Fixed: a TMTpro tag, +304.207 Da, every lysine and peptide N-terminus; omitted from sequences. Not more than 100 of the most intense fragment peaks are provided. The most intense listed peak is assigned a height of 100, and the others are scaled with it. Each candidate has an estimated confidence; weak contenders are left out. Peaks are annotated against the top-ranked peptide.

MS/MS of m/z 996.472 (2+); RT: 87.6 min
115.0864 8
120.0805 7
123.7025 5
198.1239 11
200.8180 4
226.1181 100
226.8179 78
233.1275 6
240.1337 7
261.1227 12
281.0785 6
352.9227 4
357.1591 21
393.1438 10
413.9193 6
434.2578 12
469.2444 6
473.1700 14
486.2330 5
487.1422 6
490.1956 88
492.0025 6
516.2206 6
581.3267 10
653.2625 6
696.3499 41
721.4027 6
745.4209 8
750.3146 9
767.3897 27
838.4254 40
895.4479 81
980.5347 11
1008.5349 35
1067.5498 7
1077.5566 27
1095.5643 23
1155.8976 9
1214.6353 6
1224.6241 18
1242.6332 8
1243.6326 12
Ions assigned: 393.1438 y3 +QMD, 490.1956 y4 +P, 653.2625 y5 +Y, 750.3146 y6 +P, 434.2578 b1 +E, 581.3267 b2 +F, 696.3499 b3 +D, 767.3897 b4 +A, 838.4254 b5 +A, 895.4479 b6 +G, 1008.5349 b7 +I, 1095.5643 b8 +S, 1242.6332 b9 +F, 473.1700 y4-NH3, 1077.5566 b8-H2O, 1224.6241 b9-H2O, 980.5347 a7, 1214.6353 a9, 198.1239 internal-PQ-CO, 226.1181 internal-PQ, 233.1275 internal-PY-CO, 261.1227 internal-PY, 357.1591 internal-PQM, 486.2330 internal-PYPQ, 120.0805 immonium F, 1243.6326 b9 iso1
Interpretation: EFDAAGISFPYPQMD
How sure: very strong
Modified residues: only the fixed ones | Calculated monoisotopic mass: 1990.9307 Da | Share of listed intensity explained: 79% | Bond coverage: 12 of 14 | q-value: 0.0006

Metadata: Enzyme used for proteolysis: trypsin. For these measurements the instrument was Orbitrap Fusion Lumos.